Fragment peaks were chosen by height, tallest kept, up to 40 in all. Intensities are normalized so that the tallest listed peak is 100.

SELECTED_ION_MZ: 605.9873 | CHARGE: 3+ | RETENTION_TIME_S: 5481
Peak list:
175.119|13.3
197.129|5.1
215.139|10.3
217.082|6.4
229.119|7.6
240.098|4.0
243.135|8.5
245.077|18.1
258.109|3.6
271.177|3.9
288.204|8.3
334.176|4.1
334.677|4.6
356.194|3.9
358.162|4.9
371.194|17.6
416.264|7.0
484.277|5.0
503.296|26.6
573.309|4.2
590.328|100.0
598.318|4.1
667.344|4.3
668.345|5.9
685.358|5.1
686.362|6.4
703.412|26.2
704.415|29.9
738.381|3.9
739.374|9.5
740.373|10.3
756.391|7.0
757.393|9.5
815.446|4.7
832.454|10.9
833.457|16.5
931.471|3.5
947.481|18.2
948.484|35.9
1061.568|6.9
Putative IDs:
  IEQLNSAIDEISSQLR [99%]
Calculated monoisotopic mass: 1814.9374 Da | Mass error: +1.5 ppm | Neutral mass: 1814.940 Da | Order not fixed by the main ion series: I1-E2
Marked peaks: {"y1": 175.119, "y2": 288.204, "y3": 416.264, "y4": 503.296, "y5": 590.328, "y6": 703.412, "y7": 832.454, "y8": 947.481, "b2": 243.135, "b3": 371.194, "b4": 484.277, "b5": 598.318, "b6": 685.358, "b7": 756.391, "y2-17": 271.177, "b6-18": 667.344, "b7-18": 738.381, "a2": 215.139, "internal DE-28": 217.082, "internal ID": 229.119, "internal EQ-18": 240.098, "internal DE": 245.077, "internal EQ": 258.109, "internal QLN": 356.194, "internal IDE": 358.162}

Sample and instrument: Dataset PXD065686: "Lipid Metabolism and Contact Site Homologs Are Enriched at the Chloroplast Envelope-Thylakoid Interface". Source organism: Lathyrus oleraceus. Sample conditions: material: chloroplast membrane fraction; extract: sucrose gradient membrane fraction, in-gel tryptic digest. Protease for the digest: trypsin. Spectra from Orbitrap Eclipse.